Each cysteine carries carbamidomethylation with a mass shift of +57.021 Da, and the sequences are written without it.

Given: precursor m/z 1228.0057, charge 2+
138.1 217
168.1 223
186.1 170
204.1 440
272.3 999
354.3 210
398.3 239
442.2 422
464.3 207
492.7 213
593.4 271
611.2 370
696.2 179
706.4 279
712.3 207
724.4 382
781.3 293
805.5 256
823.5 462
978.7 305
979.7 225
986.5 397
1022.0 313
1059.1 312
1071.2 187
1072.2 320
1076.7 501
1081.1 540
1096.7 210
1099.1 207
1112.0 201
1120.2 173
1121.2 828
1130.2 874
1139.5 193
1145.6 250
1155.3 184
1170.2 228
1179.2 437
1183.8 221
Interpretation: TDHGAEIVYKS(ph)PVVS(ph)GDTS(ph)PR - 95%
Modifications: phosphorylation on S11, phosphorylation on S15 and phosphorylation on S19
Precursor mass error: +2.5 ppm
Protein match: Microtubule-associated protein tau (MAPT, P10636)
Observed mass: 2453.997 Da
Residues the ladder does not order: T1-D2, G4-I7, K10-S15, G16-S19, P20-R21
What each peak is:
138.1 217 ?
168.1 223 ?
186.1 170 ?
204.1 440 ?
272.3 999 y2
354.3 210 b3
398.3 239 ?
442.2 422 y4-H3PO4
464.3 207 b5-H2O
492.7 213 ?
593.4 271 b6-H2O
611.2 370 ?
696.2 179 ?
706.4 279 b7-H2O
712.3 207 y6
724.4 382 b7
781.3 293 y7-H3PO4
805.5 256 b8-H2O
823.5 462 b8
978.7 305 ?
979.7 225 ?
986.5 397 b9
1022.0 313 ?
1059.1 312 ?
1071.2 187 y19-H3PO4++
1072.2 320 ?
1076.7 501 y10-H3PO4
1081.1 540 ?
1096.7 210 ?
1099.1 207 ?
1112.0 201 ?
1120.2 173 y19++
1121.2 828 ?
1130.2 874 ?
1139.5 193 ?
1145.6 250 ?
1155.3 184 ?
1170.2 228 ?
1179.2 437 p-H3PO4++
1183.8 221 b11-H3PO4

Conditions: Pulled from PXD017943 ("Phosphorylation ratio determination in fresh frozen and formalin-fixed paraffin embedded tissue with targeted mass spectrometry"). Sample species: Homo sapiens. Conditions of this sample: material: formalin-fixed paraffin-embedded brain tissue; clinical group: glioblastoma multiforme. The experiment used Orbitrap Fusion Lumos as its mass spectrometer. MS2 resolution: low (0.5 m/z tolerance).